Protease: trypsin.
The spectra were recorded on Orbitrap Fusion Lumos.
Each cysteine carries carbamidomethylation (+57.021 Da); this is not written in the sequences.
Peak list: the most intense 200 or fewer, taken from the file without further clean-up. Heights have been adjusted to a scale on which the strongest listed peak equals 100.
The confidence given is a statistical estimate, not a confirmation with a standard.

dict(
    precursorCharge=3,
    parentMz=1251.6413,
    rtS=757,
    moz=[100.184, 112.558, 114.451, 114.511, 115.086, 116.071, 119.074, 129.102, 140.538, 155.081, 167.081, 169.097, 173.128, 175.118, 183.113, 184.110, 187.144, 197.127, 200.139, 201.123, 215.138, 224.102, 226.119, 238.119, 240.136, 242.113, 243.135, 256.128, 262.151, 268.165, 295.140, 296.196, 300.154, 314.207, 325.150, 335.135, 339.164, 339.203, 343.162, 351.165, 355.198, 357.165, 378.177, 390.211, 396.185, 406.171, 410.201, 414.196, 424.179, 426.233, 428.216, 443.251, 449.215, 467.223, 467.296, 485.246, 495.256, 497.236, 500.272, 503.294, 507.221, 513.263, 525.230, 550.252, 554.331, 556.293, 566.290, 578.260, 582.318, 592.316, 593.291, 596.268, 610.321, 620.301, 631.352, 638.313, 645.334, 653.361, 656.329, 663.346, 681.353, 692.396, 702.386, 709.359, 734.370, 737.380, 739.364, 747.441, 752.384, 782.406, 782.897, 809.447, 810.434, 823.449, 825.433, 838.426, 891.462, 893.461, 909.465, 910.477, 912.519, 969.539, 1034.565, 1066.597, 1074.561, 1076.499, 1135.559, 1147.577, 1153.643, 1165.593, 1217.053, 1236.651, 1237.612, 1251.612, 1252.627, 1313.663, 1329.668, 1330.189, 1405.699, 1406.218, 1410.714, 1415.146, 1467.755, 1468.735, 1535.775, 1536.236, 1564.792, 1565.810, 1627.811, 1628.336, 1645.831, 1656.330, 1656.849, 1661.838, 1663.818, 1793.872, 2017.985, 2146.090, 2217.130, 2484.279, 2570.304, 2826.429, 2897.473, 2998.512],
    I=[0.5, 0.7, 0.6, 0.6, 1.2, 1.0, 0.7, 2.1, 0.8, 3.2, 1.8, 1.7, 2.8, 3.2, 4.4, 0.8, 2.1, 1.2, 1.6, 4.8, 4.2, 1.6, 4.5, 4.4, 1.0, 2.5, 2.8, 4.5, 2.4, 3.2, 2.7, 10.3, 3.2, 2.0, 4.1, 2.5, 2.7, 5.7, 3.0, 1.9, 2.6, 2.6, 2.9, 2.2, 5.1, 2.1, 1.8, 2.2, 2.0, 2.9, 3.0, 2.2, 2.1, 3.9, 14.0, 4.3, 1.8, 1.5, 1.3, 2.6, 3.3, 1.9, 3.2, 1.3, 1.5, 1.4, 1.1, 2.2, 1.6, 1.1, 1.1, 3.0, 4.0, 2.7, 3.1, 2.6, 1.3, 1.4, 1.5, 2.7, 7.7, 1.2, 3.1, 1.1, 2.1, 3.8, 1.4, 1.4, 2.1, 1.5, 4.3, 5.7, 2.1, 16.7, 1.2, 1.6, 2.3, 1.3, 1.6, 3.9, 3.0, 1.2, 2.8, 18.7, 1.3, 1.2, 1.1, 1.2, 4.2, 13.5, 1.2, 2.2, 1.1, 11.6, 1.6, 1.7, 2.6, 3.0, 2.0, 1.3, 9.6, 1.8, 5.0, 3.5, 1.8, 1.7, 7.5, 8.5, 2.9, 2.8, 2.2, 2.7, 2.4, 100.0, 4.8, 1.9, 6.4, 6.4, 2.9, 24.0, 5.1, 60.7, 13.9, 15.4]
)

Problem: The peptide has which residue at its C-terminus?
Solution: Residue: arginine (R).

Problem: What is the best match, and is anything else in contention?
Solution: VTLEGPSATAPASSPGLAKPQMPPGPCSPGPLAQLQSR (prob. 99%)

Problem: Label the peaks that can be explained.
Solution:
- y1 +R, 175.118
- y2 +S, 262.151
- y3 +Q, 390.211
- y4 +L, 503.294
- y5 +Q, 631.352
- y6 +A, 702.386
- y8 +PL, 912.519
- y9 +G, 969.539
- y10 +P, 1066.597
- y11 +S, 1153.643
- y12 +C, 1313.663
- y13 +P, 1410.714
- y14 +G, 1467.755
- y14^2, 734.370
- y15 +P, 1564.792
- y15^2, 782.897
- y16 +P, 1661.838
- y19 +PQM, 2017.985
- y20 +K, 2146.090
- y21 +A, 2217.130
- y22^2 +L, 1165.593
- y24 +PG, 2484.279
- y26^2 +SS, 1329.668
- y28 +PA, 2826.429
- y29 +A, 2897.473
- y30 +T, 2998.512
- b2 +VT, 201.123
- b3 +L, 314.207
- b4 +E, 443.251
- b5 +G, 500.272
- b2-H2O, 183.113
- b3-H2O, 296.196
- b8-H2O, 737.380
- b9-H2O, 838.426
- b10-H2O, 909.465
- b16-H2O, 1405.699
- a2, 173.128
- internal GP, 155.081
- internal AP, 169.097
- internal TL-CO, 187.144
- internal TL-H2O, 197.127
- internal AK, 200.139
- internal TL, 215.138
- internal GPS-H2O, 224.102
- internal PQ, 226.119
- internal PSA-H2O, 238.119
- internal APA, 240.136
- internal GPS, 242.113
- internal LE, 243.135
- internal PSA, 256.128
- internal PGL, 268.165
- internal LEG, 300.154
- internal SPGP, 339.164
- internal PGLA, 339.203
- internal PASS, 343.162
- internal SPGL, 355.198
- internal PSATA, 428.216
- internal PGLAK, 467.296
- internal PASSPG, 497.236

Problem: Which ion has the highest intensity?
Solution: m/z 1661.838, ion y16, the last 16 residues (PPGPCSPGPLAQLQSR), charge 1+.

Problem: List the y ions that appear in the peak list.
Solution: y1, y2, y3, y4, y5, y6, y8, y9, y10, y11, y12, y13, y14, y15, y16, y19, y20, y21, y22, y24, y26, y28, y29 and y30.

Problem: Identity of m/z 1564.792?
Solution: m/z 1564.792, ion y15, the last 15 residues (PGPCSPGPLAQLQSR), charge 1+.